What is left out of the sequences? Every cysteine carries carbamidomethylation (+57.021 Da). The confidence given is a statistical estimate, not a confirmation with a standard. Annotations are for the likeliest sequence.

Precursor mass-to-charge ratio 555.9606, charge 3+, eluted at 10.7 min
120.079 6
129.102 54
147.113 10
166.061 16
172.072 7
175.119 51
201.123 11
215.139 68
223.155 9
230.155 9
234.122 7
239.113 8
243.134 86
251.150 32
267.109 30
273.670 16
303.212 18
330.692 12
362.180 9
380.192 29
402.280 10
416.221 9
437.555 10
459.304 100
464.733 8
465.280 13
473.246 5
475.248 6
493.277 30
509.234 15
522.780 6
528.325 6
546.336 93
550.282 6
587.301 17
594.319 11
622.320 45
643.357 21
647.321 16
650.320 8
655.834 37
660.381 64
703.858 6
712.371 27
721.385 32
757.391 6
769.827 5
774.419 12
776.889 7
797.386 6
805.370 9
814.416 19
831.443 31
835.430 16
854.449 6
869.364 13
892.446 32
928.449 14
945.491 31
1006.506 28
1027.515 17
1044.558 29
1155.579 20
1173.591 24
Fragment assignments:
175.119 y(1) +R
303.212 y(2) +K
402.280 y(3) +V
459.304 y(4) +G
230.155 y(4)++
546.336 y(5) +S
273.670 y(5)++
660.381 y(6) +N
330.692 y(6)++
774.419 y(7) +N
831.443 y(8) +G
416.221 y(8)++
945.491 y(9) +N
473.246 y(9)++
1044.558 y(10) +V
522.780 y(10)++
1173.591 y(11) +E
587.301 y(11)++
655.834 y(12)++ +H
437.555 y(12)+++
712.371 y(13)++ +I
475.248 y(13)+++
776.889 y(14)++ +E
243.134 b(2) +LE
493.277 b(4) +IH
622.320 b(5) +E
721.385 b(6) +V
835.430 b(7) +N
892.446 b(8) +G
1006.506 b(9) +N
528.325 y(5)-H2O
643.357 y(6)-NH3
757.391 y(7)-NH3
814.416 y(8)-NH3
928.449 y(9)-NH3
464.733 y(9)-NH3++
1027.515 y(10)-NH3
1155.579 y(11)-H2O
647.321 y(12)-NH3++
703.858 y(13)-NH3++
215.139 a(2)
465.280 a(4)
550.282 p-NH3+++
172.072 NG internal
223.155 IH-CO internal
239.113 HE-CO internal
251.150 IH internal
267.109 HE internal
362.180 EIH-H2O internal
380.192 EIH internal
509.234 EIHE internal
Match: LEIHEVNGNNSGVKR [0.99]
PTMs: none
Chemical formula: C69H116N24O24
Calculated monoisotopic mass: 1664.8594 Da
Error: +0.3 ppm
Intensity explained: 89%
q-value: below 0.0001
Protein: Grh/CP2 DB domain-containing protein (SMACR_06421, A0A8S8ZEQ4)
Protein's organism: Sordaria macrospora
Precursor neutral mass: 1664.860 Da
Residues the ladder does not order: none

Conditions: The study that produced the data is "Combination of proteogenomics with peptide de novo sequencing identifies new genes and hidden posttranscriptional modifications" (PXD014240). This sample is of Sordaria macrospora origin. Enzyme: trypsin.